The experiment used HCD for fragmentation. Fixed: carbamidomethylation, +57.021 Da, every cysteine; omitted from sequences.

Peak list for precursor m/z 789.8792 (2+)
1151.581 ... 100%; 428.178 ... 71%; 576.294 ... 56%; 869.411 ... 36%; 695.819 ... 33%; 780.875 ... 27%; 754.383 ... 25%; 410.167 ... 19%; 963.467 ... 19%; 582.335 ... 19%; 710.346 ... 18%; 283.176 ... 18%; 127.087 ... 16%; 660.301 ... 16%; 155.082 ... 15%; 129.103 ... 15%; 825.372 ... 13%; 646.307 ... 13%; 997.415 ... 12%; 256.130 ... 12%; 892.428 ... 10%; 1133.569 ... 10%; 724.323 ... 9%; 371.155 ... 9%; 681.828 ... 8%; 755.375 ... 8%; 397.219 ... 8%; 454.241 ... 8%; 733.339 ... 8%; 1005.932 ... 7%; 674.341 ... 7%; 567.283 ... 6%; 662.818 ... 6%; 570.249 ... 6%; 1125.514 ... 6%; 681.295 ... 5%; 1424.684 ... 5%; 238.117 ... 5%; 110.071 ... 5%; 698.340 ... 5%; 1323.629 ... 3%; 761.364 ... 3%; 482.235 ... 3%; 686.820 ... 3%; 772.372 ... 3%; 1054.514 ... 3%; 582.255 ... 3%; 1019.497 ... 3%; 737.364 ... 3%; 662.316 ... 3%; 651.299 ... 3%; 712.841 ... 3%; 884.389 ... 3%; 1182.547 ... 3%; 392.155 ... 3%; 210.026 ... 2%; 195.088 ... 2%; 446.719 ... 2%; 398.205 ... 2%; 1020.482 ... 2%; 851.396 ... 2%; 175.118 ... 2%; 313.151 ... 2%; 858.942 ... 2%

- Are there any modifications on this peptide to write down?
  Yes, record deamidation on N9.

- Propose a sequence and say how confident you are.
  GPTGDPGKN[+0.9840]GDKGHAGL [99%]

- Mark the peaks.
  397.219 = y4+, 454.241 = y5+, 582.335 = y6+, 754.383 = y8+, 869.411 = y9+, 1151.581 = y12+, 576.294 = y12++, 1323.629 = y14+, 662.316 = y14++, 1424.684 = y15+, 712.841 = y15++, 761.364 = y16++, 155.082 = b2+, 256.130 = b3+, 313.151 = b4+, 428.178 = b5+, 582.255 = b7+, 710.346 = b8+, 825.372 = b9+, 997.415 = b11+, 1125.514 = b12+, 1182.547 = b13+, 660.301 = b14++, 695.819 = b15++, 737.364 = y8-NH3+, 851.396 = y9-H2O+, 1133.569 = y12-H2O+, 567.283 = y12-H2O++, 238.117 = b3-H2O+, 410.167 = b5-H2O+, 651.299 = b14-H2O++, 686.820 = b15-H2O++, 127.087 = a2+, 780.875 = precursor-H2O++, 195.088 = internal GH, 283.176 = internal PGK, 371.155 = internal PTGD, 398.205 = internal DPGK, 570.249 = internal PGKN[+0.9840]GD, 110.071 = immonium H

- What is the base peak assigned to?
  The ion y12+ gives the peak at m/z 1151.581; it corresponds to the last 12 residues (PGKNGDKGHAGL), charge 1+.

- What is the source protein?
  Collagen alpha-2(I) chain (COL1A2, P08123), residues 499 to 515.